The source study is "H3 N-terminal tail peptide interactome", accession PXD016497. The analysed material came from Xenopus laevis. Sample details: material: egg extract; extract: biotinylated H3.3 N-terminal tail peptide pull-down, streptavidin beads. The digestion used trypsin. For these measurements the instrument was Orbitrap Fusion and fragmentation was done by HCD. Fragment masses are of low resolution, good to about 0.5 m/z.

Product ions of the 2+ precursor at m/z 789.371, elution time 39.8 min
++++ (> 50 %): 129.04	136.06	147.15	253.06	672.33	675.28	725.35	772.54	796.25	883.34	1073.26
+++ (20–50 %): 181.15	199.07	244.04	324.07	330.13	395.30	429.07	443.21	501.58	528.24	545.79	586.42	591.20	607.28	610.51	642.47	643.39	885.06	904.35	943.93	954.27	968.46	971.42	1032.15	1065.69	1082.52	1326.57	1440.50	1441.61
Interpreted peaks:
147.15	y1
607.28	y6
968.46	y9
1082.52	y10
1440.50	y14
253.06	b2
324.07	b3
395.30	b4
971.42	b9
129.04	y1-H2O
Candidate: HDAATNFVDAGNAFK (very strong, 99%)
PTMs: none | Chemical formula: C69H100N20O23 | Theoretical neutral mass: 1576.7270 Da | Measured neutral mass: 1576.727 Da | Order not fixed by the main ion series: F7-D9, A10-F14